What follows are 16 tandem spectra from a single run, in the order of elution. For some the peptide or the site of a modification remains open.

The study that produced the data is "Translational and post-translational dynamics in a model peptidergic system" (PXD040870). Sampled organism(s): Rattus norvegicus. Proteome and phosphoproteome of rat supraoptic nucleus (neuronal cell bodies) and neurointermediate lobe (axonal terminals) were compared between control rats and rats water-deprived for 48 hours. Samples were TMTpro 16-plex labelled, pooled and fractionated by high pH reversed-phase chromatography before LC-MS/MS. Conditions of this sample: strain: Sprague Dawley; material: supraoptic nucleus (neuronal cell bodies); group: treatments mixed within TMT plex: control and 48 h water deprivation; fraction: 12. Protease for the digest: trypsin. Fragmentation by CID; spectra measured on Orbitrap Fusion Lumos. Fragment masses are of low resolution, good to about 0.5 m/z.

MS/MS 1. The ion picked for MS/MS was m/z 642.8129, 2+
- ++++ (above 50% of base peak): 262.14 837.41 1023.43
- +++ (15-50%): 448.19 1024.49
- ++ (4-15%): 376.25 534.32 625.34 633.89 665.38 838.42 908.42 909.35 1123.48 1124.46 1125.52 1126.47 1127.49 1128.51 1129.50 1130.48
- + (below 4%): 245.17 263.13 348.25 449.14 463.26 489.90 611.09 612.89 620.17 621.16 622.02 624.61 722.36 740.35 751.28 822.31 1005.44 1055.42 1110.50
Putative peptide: (tmtpro)-ASAMGDAN(deam)SR
P(correct): 99%
Precursor mass error: +0.9 ppm
Explained intensity: 76%
From protein: C2 calcium-dependent domain containing 5 (C2cd5, A0ABK0LND7)
What each peak is:
  245.17 y2-NH3
  262.14 y2
  348.25 a1
  376.25 b1
  448.19 y4
  449.14 y4 isotope
  463.26 b2
  534.32 b3
  620.17 y6
  633.89 p-H2O^2+
  665.38 b4
  722.36 b5
  751.28 y7
  822.31 y8
  837.41 b6
  838.42 b6 isotope
  908.42 b7
  909.35 y9
  1005.44 b8-H2O
  1023.43 b8
  1024.49 b8 isotope
  1110.50 b9

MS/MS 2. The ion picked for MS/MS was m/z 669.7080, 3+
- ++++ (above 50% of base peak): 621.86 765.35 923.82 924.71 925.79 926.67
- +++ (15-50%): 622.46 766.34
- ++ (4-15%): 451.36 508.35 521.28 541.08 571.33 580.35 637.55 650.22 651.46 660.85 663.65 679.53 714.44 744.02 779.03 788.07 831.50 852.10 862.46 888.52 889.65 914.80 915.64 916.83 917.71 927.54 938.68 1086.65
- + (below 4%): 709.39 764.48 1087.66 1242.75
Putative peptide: (tmtpro)-SEEN(deam)TK(tmtpro)EEK(tmtpro)
P(correct): 98%
Precursor mass error: +1.6 ppm
Explained intensity: 40%
What each peak is:
  451.36 y1
  521.28 b2
  571.33 y4^2+
  580.35 y2
  621.86 y5^2+
  650.22 b3 or b6^2+
  663.65 p-H2O^3+
  679.53 y6^2+
  709.39 y3
  714.44 b7^2+
  744.02 y7^2+
  765.35 b4
  766.34 b4 isotope
  779.03 b8^2+
  1242.75 y5

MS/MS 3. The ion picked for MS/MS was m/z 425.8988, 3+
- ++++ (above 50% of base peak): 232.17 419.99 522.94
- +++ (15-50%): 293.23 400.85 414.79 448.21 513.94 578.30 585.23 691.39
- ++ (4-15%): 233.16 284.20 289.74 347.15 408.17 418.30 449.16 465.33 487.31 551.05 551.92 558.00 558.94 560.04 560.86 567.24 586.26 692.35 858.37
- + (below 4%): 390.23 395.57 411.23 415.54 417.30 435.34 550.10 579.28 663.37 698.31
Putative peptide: (tmtpro)-IC(cam)IHTN(deam)GR
P(correct): 99%
Precursor mass error: +1.5 ppm
Explained intensity: 81%
What each peak is:
  232.17 y2
  284.20 y5-H2O^2+
  293.23 y5^2+
  347.15 y3
  390.23 a1
  414.79 b4^2+
  418.30 b1
  419.99 p-H2O^3+
  448.21 y4
  449.16 y4 isotope
  465.33 b5^2+
  513.94 b6-H2O^2+
  522.94 b6^2+
  567.24 y5-H2O
  578.30 b2
  579.28 b2 isotope
  585.23 y5
  586.26 y5 isotope
  663.37 a3
  691.39 b3
  692.35 b3 isotope
  698.31 y6
  858.37 y7

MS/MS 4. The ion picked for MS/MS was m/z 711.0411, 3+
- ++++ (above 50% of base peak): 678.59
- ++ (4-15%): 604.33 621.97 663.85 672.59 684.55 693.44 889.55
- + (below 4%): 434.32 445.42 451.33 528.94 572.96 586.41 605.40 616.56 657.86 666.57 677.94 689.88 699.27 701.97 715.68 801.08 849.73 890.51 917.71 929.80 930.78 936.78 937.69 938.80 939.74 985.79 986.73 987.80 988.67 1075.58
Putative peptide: (tmtpro)-ETS(ph)PTRGEPVGGQK(tmtpro)
P(correct): 90%
Other possibilities: (tmtpro)-ET(ph)SPTRGEPVGGQK(tmtpro) (10%)
Precursor mass error: +2.2 ppm
Explained intensity: 61%
What each peak is, taking the likeliest candidate:
  572.96 b8-H3PO4^2+
  604.33 b3-H3PO4
  605.40 b3-H3PO4 isotope
  678.59 p-H3PO4^3+
  693.44 y4
  715.68 y11^2+
  889.55 y6
  890.51 y6 isotope
  1075.58 y8

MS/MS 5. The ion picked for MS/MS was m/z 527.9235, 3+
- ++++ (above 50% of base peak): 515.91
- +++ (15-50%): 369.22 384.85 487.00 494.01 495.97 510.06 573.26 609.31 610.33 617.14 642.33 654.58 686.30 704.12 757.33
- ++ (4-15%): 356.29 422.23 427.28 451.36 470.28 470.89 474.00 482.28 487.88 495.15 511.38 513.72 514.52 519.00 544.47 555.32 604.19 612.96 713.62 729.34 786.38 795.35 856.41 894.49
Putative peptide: (tmtpro)-SYSSGGEDGYVR picked at isotope +1
P(correct): 99%
Explained intensity: 25%
From protein: Eukaryotic translation initiation factor 3 subunit I (Eif3i, B0BNA7)
What each peak is:
  422.23 b6^2+
  470.28 y9^2+
  487.00 b7^2+
  513.72 y10^2+
  544.47 b8^2+
  555.32 b2
  609.31 y5
  642.33 b3
  654.58 b10^2+
  704.12 b11^2+
  729.34 b4
  786.38 b5
  795.35 y7

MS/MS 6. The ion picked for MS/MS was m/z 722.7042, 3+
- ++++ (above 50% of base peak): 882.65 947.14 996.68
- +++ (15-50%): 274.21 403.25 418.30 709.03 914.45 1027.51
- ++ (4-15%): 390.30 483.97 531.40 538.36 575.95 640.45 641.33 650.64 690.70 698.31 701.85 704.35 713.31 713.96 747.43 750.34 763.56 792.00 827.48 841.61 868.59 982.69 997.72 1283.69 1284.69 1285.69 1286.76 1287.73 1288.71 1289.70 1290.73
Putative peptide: (tmtpro)-QHAPVEIAEHPC(triox)VEVR
P(correct): 85%
Other possibilities: other (15%)
Precursor mass error: +2.2 ppm
Explained intensity: 54%
What each peak is:
  274.21 y2
  403.25 y3
  483.97 b6^2+
  575.95 b8^2+
  640.45 b9^2+
  641.33 b3
  709.03 b10^2+
  750.34 y6
  763.56 y13^2+
  882.65 b13^2+
  947.14 b14^2+
  996.68 b15^2+

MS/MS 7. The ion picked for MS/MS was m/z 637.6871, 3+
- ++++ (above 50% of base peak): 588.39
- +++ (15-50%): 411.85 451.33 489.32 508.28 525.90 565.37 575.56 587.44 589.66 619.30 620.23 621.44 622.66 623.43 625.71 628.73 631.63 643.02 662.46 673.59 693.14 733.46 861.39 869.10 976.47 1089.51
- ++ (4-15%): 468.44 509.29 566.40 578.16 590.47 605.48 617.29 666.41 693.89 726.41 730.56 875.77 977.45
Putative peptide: (tmtpro)-ALVPHLDQLC(cam)VADR
P(correct): 99%
Precursor mass error: +1.4 ppm
Explained intensity: 51%
From protein: Peptidylglycine alpha-amidating monooxygenase (Pam, P14925)
What each peak is:
  411.85 b5^2+
  468.44 b6^2+
  489.32 b2
  525.90 b7^2+
  588.39 b3
  589.66 b8^2+
  620.23 y5
  631.63 p-H2O^3+
  662.46 y11^2+
  726.41 b10^2+
  733.46 y6
  861.39 y7
  869.10 b13^2+
  976.47 y8
  977.45 y8 isotope
  1089.51 y9

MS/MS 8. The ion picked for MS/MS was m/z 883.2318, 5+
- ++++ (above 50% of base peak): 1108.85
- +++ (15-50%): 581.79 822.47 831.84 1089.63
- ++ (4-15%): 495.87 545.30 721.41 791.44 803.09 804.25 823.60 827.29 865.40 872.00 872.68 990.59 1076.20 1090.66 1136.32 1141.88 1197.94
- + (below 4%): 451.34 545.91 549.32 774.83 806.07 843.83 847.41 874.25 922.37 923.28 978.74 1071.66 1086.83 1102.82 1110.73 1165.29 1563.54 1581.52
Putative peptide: (tmtpro)-TVSETPAVPPVS(ph)EDEDDDDDATPPPVIAPRPEHTK(tmtpro)
P(correct): 45%
Other possibilities: (tmtpro)-TVSETPAVPPVSEDEDDDDDAT(ph)PPPVIAPRPEHTK(tmtpro) (35%); other (20%)
What each peak is, taking the likeliest candidate:
  451.34 y1
  545.30 b8^2+
  721.41 b4
  822.47 b5
  823.60 b5 isotope
  872.00 y13^2+
  990.59 b7
  1089.63 b8
  1090.66 b8 isotope
  1108.85 y27^3+
  1141.88 y28^3+
  1197.94 y30^3+

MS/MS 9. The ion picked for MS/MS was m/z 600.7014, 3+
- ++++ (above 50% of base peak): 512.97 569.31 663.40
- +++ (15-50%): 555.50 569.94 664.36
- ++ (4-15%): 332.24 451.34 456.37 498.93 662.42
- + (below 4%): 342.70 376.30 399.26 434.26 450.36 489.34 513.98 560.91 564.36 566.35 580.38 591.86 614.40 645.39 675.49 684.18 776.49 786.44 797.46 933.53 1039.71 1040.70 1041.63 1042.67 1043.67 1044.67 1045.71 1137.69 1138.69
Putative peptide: (tmtpro)-ELHINLIPN(deam)K(tmtpro)
P(correct): 99%
Precursor mass error: +1.2 ppm
Explained intensity: 71%
What each peak is:
  332.24 y3^2+
  451.34 y1
  512.97 b6^2+
  566.35 y2
  569.31 b7^2+
  645.39 y3-H2O
  663.40 y3
  664.36 y3 isotope
  684.18 y9^2+
  776.49 y4
  1137.69 b7
  1138.69 b7 isotope

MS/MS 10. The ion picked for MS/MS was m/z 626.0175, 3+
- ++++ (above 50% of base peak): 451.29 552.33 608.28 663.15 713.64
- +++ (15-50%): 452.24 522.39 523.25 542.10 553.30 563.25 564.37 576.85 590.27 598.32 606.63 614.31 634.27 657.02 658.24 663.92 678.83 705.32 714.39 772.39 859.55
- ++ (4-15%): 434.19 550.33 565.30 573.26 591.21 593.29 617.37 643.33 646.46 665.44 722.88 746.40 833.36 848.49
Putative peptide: (tmtpro)-FPN(deam)AEFAEITK(tmtpro)
P(correct): 75%
Other possibilities: other (25%)
What each peak is:
  451.29 y1
  552.33 y2
  553.30 y2 isotope
  606.63 b8^2+ or y8^2+
  663.15 b9^2+
  665.44 y3
  713.64 b10^2+

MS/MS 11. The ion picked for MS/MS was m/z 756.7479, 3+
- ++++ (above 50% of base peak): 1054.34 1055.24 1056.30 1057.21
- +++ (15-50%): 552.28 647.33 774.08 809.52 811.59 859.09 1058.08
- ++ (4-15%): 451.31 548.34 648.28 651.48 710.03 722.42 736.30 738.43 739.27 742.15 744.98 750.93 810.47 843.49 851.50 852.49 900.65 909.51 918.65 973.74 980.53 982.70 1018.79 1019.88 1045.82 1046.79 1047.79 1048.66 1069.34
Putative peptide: (tmtpro)-NLDYVATSINEAVTK(tmtpro) and a sodium ion in place of a proton (+21.982 Da), position not fixed by the fragments
P(correct): 90%
From protein: Aspartate aminotransferase, cytoplasmic (Got1, P13221)
What each peak is:
  451.31 y1
  552.28 y2
  647.33 b3
  648.28 b3 isotope
  651.48 y3
  722.42 y4
  750.93 p-H2O^3+
  774.08 b11^2+
  809.52 b12^2+
  811.59 y12^2+
  859.09 b13^2+
  900.65 b14-H2O^2+
  909.51 b5
  980.53 b6

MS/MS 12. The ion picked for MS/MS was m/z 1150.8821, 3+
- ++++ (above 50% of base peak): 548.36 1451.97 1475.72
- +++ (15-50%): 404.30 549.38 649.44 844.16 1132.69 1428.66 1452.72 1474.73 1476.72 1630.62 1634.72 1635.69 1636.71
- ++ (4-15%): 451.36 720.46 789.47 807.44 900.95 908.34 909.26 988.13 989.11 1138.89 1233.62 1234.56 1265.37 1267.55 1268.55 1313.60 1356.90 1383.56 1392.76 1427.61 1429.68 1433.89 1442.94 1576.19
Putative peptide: (tmtpro)-VPDDDEEEQIC(cam)PFVEDMTSTSATPK(tmtpro) picked at isotope +2
P(correct): 85%
Other possibilities: (tmtpro)-VPDDDEEEQ(deam)IC(cam)PFVEDMTSTSATPK(tmtpro) picked at isotope +1 (5%)
Explained intensity: 45%
From protein: Phosphatase and actin regulator 4 (Phactr4, A0A8I6AQY6)
What each peak is, taking the likeliest candidate:
  404.30 b1
  451.36 y1
  548.36 y2
  549.38 y2 isotope
  649.44 y3
  720.46 y4
  789.47 y5-H2O
  807.44 y5
  908.34 y14^2+ or y6
  988.13 y15^2+
  1233.62 b8
  1474.73 b10 or y23^2+
  1634.72 b11
  1635.69 b11 isotope

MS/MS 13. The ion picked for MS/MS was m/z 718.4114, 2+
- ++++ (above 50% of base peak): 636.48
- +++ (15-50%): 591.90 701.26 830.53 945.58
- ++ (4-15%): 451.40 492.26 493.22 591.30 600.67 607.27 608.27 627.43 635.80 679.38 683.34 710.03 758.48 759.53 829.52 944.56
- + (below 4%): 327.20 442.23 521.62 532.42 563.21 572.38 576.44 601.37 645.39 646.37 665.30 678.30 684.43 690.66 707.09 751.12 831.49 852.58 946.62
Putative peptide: (tmtpro)-VQLLADPTGAF
P(correct): 85%
Other possibilities: other (15%)
Precursor mass error: +2.7 ppm
Explained intensity: 17%
From protein: Peroxiredoxin-5, mitochondrial (Prdx5, Q9R063)
What each peak is:
  492.26 y5
  532.42 b2
  607.27 y6
  627.43 b3-H2O
  645.39 b3
  678.30 y7
  758.48 b4
  829.52 b5
  944.56 b6

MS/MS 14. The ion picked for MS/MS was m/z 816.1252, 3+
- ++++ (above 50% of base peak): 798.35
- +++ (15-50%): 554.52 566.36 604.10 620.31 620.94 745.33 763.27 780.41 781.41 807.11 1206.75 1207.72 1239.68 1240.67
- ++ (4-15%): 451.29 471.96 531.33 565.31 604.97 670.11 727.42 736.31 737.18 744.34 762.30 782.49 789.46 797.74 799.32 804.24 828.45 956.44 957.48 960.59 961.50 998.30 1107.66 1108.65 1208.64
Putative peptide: (tmtpro)-IIGLDSGFVPSVQDFDK(tmtpro) picked at isotope +1
P(correct): 99%
Explained intensity: 46%
From protein: Oxysterol-binding protein (Osbpl9, A0A8I6ANM6)
What each peak is:
  451.29 y1
  531.33 b2
  554.52 b8^2+
  566.36 y2
  604.10 b9^2+
  620.31 y8^2+
  670.11 y9^2+
  745.33 b12^2+
  828.45 y4
  956.44 y5
  957.48 y5 isotope
  960.59 b7
  961.50 b7 isotope
  998.30 b16^2+
  1107.66 b8
  1206.75 b9
  1207.72 b9 isotope
  1239.68 y8
  1240.67 y8 isotope

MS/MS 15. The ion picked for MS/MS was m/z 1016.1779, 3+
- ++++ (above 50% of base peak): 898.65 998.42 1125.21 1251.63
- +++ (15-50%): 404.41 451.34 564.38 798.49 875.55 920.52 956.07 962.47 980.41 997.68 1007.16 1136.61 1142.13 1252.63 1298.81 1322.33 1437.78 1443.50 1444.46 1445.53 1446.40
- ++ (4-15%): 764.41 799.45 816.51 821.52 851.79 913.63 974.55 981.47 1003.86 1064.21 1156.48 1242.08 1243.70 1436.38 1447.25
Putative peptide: no confident match

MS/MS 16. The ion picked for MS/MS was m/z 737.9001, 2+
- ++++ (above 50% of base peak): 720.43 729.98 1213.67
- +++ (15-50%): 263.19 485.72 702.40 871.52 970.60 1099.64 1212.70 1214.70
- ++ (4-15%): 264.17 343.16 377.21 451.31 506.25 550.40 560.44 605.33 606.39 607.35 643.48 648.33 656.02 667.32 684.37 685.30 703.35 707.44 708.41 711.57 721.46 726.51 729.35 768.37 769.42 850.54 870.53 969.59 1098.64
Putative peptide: (tmtpro)-VGVFYVENPF
P(correct): 99%
Precursor mass error: +1.9 ppm
Explained intensity: 20%
From protein: Protein-arginine deiminase type-2 (Padi2, P20717)
What each peak is:
  263.19 y2
  377.21 y3
  506.25 y4
  560.44 b3
  605.33 y5
  707.44 b4
  768.37 y6
  870.53 b5
  969.59 b6
  1098.64 b7
  1212.70 b8